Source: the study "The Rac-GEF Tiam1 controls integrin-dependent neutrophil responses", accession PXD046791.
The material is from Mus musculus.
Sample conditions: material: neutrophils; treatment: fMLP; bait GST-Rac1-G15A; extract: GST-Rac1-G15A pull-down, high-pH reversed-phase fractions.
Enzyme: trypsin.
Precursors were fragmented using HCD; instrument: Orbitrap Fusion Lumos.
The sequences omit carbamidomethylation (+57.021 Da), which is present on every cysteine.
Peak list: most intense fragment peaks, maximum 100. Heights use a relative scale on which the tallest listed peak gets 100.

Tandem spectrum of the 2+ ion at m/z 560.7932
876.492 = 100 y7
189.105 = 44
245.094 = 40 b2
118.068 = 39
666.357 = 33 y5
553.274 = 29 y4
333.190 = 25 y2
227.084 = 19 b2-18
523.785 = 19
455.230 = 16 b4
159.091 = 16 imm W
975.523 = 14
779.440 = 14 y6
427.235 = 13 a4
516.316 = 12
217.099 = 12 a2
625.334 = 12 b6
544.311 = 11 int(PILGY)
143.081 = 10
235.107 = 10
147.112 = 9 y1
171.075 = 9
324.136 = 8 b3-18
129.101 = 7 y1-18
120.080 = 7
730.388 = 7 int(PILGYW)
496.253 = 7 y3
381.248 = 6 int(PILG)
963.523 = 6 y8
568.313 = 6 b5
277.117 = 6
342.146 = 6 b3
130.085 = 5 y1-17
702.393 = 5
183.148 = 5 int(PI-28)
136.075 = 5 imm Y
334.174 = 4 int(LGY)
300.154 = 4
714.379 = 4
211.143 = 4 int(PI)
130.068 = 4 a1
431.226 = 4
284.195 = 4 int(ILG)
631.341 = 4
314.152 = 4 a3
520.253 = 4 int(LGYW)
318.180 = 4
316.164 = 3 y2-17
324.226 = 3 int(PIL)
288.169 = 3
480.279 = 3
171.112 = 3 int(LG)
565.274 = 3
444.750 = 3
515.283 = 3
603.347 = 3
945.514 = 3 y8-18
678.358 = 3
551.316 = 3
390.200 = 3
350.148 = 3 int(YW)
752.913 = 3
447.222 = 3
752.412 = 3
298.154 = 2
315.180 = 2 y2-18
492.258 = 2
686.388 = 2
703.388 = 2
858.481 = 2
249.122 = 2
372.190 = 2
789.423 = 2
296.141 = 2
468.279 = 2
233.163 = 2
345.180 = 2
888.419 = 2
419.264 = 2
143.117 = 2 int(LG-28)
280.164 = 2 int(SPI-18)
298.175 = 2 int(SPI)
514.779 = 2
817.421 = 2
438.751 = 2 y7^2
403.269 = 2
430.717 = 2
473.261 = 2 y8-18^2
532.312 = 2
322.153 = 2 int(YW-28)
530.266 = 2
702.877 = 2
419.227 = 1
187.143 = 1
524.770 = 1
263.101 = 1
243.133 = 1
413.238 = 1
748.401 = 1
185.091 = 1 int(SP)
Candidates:
  (+26.02)-MSPILGYWK	highly likely
Mods: an acetaldehyde adduct on the N-terminus
Calculated monoisotopic mass: 1119.5787 Da
Mass error: -6.1 ppm
Matched intensity: 63%
Bonds covered: 8 of 8
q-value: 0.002
Protein's organism: Schistosoma japonicum
Order not shown by the fragments: none